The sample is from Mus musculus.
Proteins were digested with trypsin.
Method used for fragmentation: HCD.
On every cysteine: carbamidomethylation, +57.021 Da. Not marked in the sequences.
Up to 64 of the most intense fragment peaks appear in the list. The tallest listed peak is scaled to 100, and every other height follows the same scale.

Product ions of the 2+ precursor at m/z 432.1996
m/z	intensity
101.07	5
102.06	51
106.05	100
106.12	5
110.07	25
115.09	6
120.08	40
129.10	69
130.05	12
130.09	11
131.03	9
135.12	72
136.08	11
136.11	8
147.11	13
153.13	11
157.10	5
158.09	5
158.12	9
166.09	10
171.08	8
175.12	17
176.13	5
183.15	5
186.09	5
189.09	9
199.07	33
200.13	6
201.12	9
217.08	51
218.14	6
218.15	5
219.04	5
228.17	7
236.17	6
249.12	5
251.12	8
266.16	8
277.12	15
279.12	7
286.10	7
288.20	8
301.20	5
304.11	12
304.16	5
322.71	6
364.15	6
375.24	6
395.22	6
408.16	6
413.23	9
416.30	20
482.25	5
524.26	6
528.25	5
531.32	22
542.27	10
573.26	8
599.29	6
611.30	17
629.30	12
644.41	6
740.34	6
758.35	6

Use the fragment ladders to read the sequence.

The 2+ precursor at m/z 432.1996 corresponds to a neutral mass of 862.385 Da.

b series | from N-terminus | start H+ (1.007):
b2 266.16: +265.15 = tentatively H + K, order unknown
b3 413.23: +147.07 = F
b4 542.27: +129.04 = E
b5 629.30: +87.03 = S
b6 758.35: +129.05 = E
Whole peptide (MH+, less water) minus the last b ion: 87.03 = S

From these steps alone: (265.15 Da)FESES.

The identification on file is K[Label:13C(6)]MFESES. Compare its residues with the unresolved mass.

K[Label:13C(6)]M accounts for the 265.15 gap (calc. 265.156).
Calculated mass 862.384 Da; observed 862.385 Da.

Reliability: secure
Fragment annotation: 106.05 [y1] | 266.16 [b2] | 413.23 [b3] | 542.27 [b4] | 629.30 [b5] | 758.35 [b6] | 217.08 [y2-H2O] | 304.11 [y3-H2O] | 395.22 [b3-H2O] | 524.26 [b4-H2O] | 611.30 [b5-H2O] | 740.34 [b6-H2O] | 364.15 [FES internal] | 408.16 [MFE internal] | 102.06 [immonium E] | 120.08 [immonium F]